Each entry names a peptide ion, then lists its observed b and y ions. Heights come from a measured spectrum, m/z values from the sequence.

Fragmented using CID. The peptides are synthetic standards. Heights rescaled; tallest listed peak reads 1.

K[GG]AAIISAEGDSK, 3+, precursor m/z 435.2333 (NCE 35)
147.1128 (0.06) (y1);
175.0895 (0.04) (y3(2+));
234.1448 (0.21) (y2);
249.6554 (0.03) (b4(2+));
268.1216 (0.04) (y5(2+));
303.6401 (0.28) (y6(2+));
306.1974 (0.20) (b5(2+));
314.1823 (0.03) (b2);
347.1561 (1.00) (y7(2+));
349.1718 (0.04) (y3);
349.7134 (0.30) (b6(2+));
385.2194 (0.31) (b3);
403.6982 (0.18) (y8(2+));
406.1932 (0.80) (y4);
449.7533 (0.54) (b8(2+));
460.2402 (0.06) (y9(2+));
478.2640 (0.07) (b9(2+));
495.7588 (0.02) (y10(2+));
498.3035 (0.57) (b4);
531.2773 (0.06) (y11(2+));
535.2358 (0.81) (y5);
535.7775 (0.27) (b10(2+));
579.2935 (0.06) (b11(2+));
606.2729 (0.33) (y6);
611.3875 (0.55) (b5);
693.3050 (0.50) (y7);
698.4196 (0.19) (b6);
769.4567 (0.07) (b7);
806.3890 (0.02) (y8)

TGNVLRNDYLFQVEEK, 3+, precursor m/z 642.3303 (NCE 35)
273.1194 (0.02) (b3);
276.1554 (0.07) (y2);
372.1878 (0.07) (b4);
390.2003 (0.19) (y6(2+));
405.1980 (0.08) (y3);
435.7250 (0.06) (b8(2+));
446.7424 (0.11) (y7(2+));
485.2718 (0.03) (b5);
504.2664 (0.26) (y4);
517.2567 (0.32) (b9(2+));
528.2740 (0.03) (y8(2+));
573.7988 (0.59) (b10(2+));
585.7875 (0.02) (y9(2+));
632.3250 (0.32) (y5);
711.3622 (0.18) (b12(2+));
720.8595 (0.10) (y11(2+));
755.4158 (0.02) (b7);
760.8964 (0.21) (b13(2+));
777.4016 (0.45) (y12(2+));
779.3934 (1.00) (y6);
825.4177 (0.09) (b14(2+));
826.9358 (0.10) (y13(2+));
870.4428 (0.07) (b8);
883.9572 (0.26) (y14(2+));
889.9390 (0.09) (b15(2+));
892.4775 (0.37) (y7);
912.4680 (0.06) (y15(2+));
1033.5061 (0.13) (b9);
1055.5408 (0.04) (y8);
1146.5902 (0.14) (b10);
1284.6107 (0.01) (y10);
1293.6586 (0.02) (b11)

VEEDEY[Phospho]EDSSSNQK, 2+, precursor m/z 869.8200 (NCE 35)
275.1714 (0.05) (y2);
358.1609 (0.14) (b3);
389.2143 (0.14) (y3);
473.1878 (0.18) (b4);
476.2463 (0.32) (y4);
563.2784 (0.59) (y5);
569.2084 (0.02) (y9(2+));
602.2304 (0.20) (b5);
633.7297 (0.09) (y10(2+));
650.3104 (0.71) (y6);
691.2432 (0.04) (y11(2+));
755.7645 (0.73) (y12(2+));
765.3373 (0.72) (y7);
820.2858 (0.14) (y13(2+));
845.2601 (0.42) (b6);
894.3799 (0.87) (y8);
974.3027 (0.31) (b7);
1089.3296 (0.47) (b8);
1137.4095 (1.00) (y9);
1176.3617 (0.22) (b9);
1263.3937 (0.09) (b10);
1266.4521 (0.27) (y10);
1350.4257 (0.07) (b11);
1381.4791 (0.60) (y11);
1464.4686 (0.05) (b12);
1510.5217 (0.14) (y12);
1592.5272 (0.11) (b13)

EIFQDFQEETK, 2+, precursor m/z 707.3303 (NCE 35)
243.1339 (0.05) (b2);
248.1605 (0.07) (y2);
377.2031 (0.10) (y3);
390.2024 (0.03) (b3);
391.1900 (0.11) (y6(2+));
506.2457 (0.28) (y4);
512.7327 (0.17) (y8(2+));
518.2609 (0.04) (b4);
586.2669 (1.00) (y9(2+));
633.2878 (0.08) (b5);
634.3043 (0.31) (y5);
642.8090 (0.02) (y10(2+));
780.3563 (0.05) (b6);
781.3727 (0.30) (y6);
896.3996 (0.67) (y7);
908.4149 (0.06) (b7);
1024.4581 (0.26) (y8);
1037.4574 (0.06) (b8);
1166.5000 (0.06) (b9);
1171.5266 (0.32) (y9);
1267.5477 (0.05) (b10)